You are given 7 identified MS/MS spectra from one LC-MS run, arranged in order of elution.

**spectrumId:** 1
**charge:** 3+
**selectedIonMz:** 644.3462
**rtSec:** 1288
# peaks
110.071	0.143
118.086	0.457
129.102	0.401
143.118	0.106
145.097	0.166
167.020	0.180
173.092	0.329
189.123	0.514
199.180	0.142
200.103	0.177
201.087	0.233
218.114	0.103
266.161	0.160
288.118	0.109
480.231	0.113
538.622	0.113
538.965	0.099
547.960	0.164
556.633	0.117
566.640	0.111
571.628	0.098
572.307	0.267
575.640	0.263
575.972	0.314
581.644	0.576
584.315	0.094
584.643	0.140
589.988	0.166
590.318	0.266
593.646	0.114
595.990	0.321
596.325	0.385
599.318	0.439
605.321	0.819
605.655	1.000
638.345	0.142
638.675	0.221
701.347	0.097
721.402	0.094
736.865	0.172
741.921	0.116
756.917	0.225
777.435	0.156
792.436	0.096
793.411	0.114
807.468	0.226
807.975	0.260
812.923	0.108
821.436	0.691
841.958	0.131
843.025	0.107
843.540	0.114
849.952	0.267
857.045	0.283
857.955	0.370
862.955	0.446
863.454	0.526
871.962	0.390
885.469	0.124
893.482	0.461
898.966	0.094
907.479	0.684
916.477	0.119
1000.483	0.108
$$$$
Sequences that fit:
#1 MEKRHNYVRKVAETAV - very likely, 90%
Matched intensity: 30%
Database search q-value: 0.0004
Matched peaks:
110.071 → Imm-H
118.086 → y1+
189.123 → y2+
480.231 → b7++
638.345 → parent-H2O+++
638.675 → parent-NH3+++
721.402 → b11++
756.917 → b12++
812.923 → b13-NH3++
821.436 → b13++
862.955 → b14-H2O++
863.454 → b14-NH3++
871.962 → b14++
898.966 → b15-NH3++
907.479 → b15++

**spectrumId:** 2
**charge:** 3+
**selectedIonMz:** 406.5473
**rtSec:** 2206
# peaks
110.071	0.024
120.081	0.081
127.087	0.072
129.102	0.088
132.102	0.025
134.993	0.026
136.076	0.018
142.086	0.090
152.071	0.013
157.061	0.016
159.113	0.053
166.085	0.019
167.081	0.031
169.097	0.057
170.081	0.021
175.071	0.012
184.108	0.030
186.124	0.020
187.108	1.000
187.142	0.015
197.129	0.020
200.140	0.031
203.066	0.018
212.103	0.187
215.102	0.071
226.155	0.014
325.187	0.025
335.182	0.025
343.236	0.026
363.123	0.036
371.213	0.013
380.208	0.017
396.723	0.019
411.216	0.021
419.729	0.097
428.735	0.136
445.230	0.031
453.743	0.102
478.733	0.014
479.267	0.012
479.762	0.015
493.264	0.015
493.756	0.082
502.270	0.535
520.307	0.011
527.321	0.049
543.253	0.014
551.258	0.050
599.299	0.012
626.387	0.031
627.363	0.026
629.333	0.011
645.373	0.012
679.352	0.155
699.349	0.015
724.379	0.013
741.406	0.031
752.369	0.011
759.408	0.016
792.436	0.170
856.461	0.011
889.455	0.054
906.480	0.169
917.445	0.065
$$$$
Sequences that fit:
#1 DVPNIKRNDF - near certain, 99%
Matched intensity: 68%
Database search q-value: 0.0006
Matched peaks:
120.081 → Imm-F
166.085 → y1+
184.108 → int(PN-CO)
187.108 → a2+
197.129 → int(VP)
212.103 → int(PN)
215.102 → b2+
325.187 → b6-H2O++
335.182 → y8+++
396.723 → y6++
445.230 → y7-NH3++
453.743 → y7++
493.264 → y8-H2O++
493.756 → y8-NH3++
502.270 → y8++
551.258 → y4+
679.352 → y5+
792.436 → y6+
889.455 → y7-NH3+
906.480 → y7+

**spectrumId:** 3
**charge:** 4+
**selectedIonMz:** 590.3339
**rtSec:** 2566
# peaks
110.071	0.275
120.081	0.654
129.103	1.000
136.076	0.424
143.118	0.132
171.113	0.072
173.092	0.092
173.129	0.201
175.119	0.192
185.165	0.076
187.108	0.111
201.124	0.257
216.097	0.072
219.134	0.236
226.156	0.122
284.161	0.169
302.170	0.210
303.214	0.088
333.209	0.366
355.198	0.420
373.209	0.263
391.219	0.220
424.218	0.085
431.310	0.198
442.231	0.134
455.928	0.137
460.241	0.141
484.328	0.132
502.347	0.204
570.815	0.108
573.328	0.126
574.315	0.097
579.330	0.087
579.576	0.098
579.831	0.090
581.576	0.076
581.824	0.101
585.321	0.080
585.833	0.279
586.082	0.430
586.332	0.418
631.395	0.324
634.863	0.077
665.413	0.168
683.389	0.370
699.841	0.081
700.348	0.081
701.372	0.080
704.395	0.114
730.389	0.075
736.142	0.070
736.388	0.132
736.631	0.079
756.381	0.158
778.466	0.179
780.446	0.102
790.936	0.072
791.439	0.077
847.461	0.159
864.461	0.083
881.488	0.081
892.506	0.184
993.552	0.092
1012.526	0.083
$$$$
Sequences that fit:
#1 TRILFFNTPKKMTDYAKKR - near certain, 99%
Matched intensity: 51%
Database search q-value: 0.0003
Matched peaks:
120.081 → Imm-F
136.076 → Imm-Y
175.119 → y1+
216.097 → int(NT)
226.156 → int(PK)
303.214 → y2+
333.209 → y5++
431.310 → y3+
455.928 → y11+++
484.328 → b4+
502.347 → y4+
570.815 → y9++
585.833 → parent-H2O++++
586.082 → parent-NH3++++
586.332 → parent-NH3++++ iso1
631.395 → b5+
634.863 → y10++
665.413 → y5+
683.389 → y11++
778.466 → b6+
780.446 → y6+
790.936 → y13++
791.439 → y13++ iso1
847.461 → b14++
864.461 → y14++
881.488 → y7+
892.506 → b7+
993.552 → b8+
1012.526 → y8+

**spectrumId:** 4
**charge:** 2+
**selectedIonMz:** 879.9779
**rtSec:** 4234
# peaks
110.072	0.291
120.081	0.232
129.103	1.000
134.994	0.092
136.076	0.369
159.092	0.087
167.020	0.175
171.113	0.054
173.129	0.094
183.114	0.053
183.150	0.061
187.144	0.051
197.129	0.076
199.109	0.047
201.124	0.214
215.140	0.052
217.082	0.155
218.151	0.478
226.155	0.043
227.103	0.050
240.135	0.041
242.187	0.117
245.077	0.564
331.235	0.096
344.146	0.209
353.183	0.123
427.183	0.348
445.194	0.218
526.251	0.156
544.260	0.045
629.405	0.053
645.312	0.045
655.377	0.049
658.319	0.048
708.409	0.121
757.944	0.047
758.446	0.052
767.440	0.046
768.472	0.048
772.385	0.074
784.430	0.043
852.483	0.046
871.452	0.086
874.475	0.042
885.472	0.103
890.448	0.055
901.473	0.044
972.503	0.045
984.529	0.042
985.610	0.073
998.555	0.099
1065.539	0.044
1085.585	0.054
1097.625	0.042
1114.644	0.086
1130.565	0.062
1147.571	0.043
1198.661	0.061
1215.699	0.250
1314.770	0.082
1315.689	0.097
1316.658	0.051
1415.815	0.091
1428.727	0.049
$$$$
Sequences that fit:
#1 DEVTVTEDKINALIKA - near certain, 99%
Matched intensity: 48%
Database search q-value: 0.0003
Matched peaks:
201.124 → y2-NH3+
217.082 → a2+
218.151 → y2+
242.187 → int(KI)
245.077 → b2+
331.235 → y3+
344.146 → b3+
427.183 → b4-H2O+
445.194 → b4+
526.251 → b5-H2O+
544.260 → b5+
629.405 → y6+
645.312 → b6+
658.319 → b12++
708.409 → y13++
757.944 → y14++
758.446 → y14++ iso1
985.610 → y9+
1097.625 → y10-NH3+
1114.644 → y10+
1130.565 → b10+
1198.661 → y11-NH3+
1215.699 → y11+
1314.770 → y12+
1415.815 → y13+
1428.727 → b13+

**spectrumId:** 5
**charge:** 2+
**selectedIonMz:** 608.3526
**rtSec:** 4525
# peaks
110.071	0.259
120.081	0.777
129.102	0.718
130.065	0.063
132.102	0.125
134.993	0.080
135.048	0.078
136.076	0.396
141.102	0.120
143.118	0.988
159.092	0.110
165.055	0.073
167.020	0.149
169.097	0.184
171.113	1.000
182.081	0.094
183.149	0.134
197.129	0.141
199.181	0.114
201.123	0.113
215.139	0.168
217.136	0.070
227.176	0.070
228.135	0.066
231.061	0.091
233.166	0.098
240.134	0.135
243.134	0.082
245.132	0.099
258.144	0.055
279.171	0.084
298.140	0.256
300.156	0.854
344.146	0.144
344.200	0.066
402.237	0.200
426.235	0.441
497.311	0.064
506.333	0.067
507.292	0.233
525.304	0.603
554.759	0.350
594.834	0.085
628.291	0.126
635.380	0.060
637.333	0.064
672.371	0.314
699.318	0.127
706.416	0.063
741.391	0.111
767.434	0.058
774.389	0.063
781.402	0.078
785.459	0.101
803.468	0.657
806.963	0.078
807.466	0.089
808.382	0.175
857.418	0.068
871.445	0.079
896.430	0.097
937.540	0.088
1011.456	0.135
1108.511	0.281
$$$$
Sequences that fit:
#1 GIEIPAEKVFL - near certain, 99%
Matched intensity: 51%
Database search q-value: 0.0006
Matched peaks:
120.081 → Imm-F
132.102 → y1+
143.118 → a2+
171.113 → b2+
279.171 → y2+
298.140 → int(PAE)
300.156 → b3+
402.237 → y7++
426.235 → int(PAEK)
506.333 → y4+
525.304 → int(PAEKV)
635.380 → y5+
672.371 → int(PAEKVF)
706.416 → y6+
785.459 → y7-H2O+
803.468 → y7+
937.540 → b9+
Likely interfering peptide: DDLIIFPDDCEFKRV, charge 3, m/z 608.97; its peaks: b2+ 231.061, b3+ 344.146, y6+ 781.402, y7+ 896.430, y8+ 1011.456, y9+ 1108.511

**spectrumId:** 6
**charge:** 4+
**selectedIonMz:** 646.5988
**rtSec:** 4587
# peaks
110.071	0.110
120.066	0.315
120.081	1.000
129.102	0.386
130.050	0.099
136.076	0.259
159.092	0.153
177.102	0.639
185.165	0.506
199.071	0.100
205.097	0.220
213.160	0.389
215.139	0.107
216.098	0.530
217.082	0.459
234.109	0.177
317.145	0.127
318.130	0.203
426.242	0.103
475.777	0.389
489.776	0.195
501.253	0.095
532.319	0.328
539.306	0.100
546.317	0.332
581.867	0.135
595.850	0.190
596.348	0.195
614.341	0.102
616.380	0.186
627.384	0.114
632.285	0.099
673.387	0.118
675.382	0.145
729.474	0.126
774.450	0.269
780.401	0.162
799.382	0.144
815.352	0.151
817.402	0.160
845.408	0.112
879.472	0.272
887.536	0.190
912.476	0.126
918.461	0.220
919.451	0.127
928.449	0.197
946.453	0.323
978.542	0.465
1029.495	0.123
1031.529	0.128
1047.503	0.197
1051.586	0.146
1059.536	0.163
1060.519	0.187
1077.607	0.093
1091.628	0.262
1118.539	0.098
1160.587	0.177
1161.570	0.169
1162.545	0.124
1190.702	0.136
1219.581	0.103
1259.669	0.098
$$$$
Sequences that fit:
#1 GFFKKGDVVIVLTGWRPGSGFTNT - very likely, 90%
Matched intensity: 53%
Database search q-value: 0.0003
Matched peaks:
120.066 → y1+
120.081 → Imm-F
159.092 → Imm-W
177.102 → a2+
185.165 → int(VI-CO)
205.097 → b2+
213.160 → int(VI)
215.139 → int(LT)
216.098 → y2-H2O+
217.082 → y2-NH3+
234.109 → y2+
317.145 → y3-H2O+
318.130 → y3-NH3+
489.776 → b9++
546.317 → b10++
595.850 → b11++
596.348 → b11++ iso1
632.285 → y12-NH3++
780.401 → b7+
879.472 → b8+
978.542 → b9+
1051.586 → b20++
1091.628 → b10+
1190.702 → b11+

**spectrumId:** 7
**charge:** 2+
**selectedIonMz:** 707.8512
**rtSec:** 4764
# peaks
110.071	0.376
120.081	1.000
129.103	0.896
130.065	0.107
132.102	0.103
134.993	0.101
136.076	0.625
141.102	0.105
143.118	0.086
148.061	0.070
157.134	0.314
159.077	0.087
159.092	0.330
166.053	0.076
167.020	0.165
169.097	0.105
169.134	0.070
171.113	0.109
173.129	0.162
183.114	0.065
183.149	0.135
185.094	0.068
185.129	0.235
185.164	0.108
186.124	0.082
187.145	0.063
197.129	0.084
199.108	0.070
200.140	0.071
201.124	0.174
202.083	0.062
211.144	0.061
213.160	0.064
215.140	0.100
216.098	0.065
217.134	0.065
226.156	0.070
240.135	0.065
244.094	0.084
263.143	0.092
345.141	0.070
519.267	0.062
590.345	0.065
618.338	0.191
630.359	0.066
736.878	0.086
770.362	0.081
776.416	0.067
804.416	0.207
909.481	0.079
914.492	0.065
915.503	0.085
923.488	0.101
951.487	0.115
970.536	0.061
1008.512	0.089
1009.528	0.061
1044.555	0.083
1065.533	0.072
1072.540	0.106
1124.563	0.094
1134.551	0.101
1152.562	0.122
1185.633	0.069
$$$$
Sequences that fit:
#1 QRYAVWFGGSML - near certain, 98%
Matched intensity: 38%
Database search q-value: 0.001
Matched peaks:
120.081 → Imm-F
132.102 → y1+
136.076 → Imm-Y
159.092 → Imm-W
202.083 → int(GGS)
263.143 → y2+
519.267 → b4+
590.345 → a5+
618.338 → b5+
804.416 → b6+
923.488 → a7+
951.487 → b7+
1008.512 → b8+
1065.533 → b9+
1124.563 → a10+
1134.551 → b10-H2O+
1152.562 → b10+

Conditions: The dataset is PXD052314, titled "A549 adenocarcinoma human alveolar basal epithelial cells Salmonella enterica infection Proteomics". Species in the dataset: Escherichia coli and Homo sapiens. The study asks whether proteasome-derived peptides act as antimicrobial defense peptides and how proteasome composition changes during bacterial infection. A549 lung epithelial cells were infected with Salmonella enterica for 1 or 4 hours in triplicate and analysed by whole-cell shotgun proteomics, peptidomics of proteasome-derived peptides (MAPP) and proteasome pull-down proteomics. A549 cells infected with Salmonella enterica; MAPP proteasome-peptide isolation, proteasome pull-down and whole-cell extract; trypsin digestion for shotgun; label-free LC-MS/MS on Orbitrap Exploris 480. Conditions of this sample: strain: A549; material: cells. Keep in mind that nobody digested this sample with a protease before measuring it. The spectra come from Orbitrap Exploris 480, and fragmentation was by HCD.